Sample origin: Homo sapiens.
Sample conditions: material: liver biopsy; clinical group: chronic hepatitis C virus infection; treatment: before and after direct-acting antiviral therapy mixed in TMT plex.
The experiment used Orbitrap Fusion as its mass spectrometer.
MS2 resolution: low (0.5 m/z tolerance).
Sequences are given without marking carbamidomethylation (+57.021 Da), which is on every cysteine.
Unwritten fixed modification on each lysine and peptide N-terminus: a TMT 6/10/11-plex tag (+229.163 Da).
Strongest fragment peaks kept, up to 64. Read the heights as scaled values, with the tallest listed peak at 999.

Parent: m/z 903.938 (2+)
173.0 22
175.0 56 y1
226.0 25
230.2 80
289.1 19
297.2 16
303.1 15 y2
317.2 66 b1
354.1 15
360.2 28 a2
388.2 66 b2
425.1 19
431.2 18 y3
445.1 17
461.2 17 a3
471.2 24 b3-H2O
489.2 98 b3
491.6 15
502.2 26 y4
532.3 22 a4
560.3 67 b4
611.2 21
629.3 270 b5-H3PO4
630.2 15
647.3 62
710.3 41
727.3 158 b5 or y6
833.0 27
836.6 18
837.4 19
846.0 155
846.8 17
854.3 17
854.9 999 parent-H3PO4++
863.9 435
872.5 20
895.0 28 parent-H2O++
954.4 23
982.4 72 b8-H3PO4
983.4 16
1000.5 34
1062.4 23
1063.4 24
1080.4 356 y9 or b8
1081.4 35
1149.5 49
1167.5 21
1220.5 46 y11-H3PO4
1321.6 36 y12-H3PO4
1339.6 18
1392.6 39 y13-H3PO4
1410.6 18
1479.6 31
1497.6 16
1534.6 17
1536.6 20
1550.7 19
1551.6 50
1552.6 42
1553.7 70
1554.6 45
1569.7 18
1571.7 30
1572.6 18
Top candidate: SATAS[Phospho]PQQPQAQQR
Confidence: 99%
Modifications: phosphorylation on S5 | Monoisotopic mass: 1805.8624 Da | Intensity explained: 59% | Bond coverage: 8 of 13 | Neutral mass: 1805.861 Da | Order not shown by the fragments: S5-Q10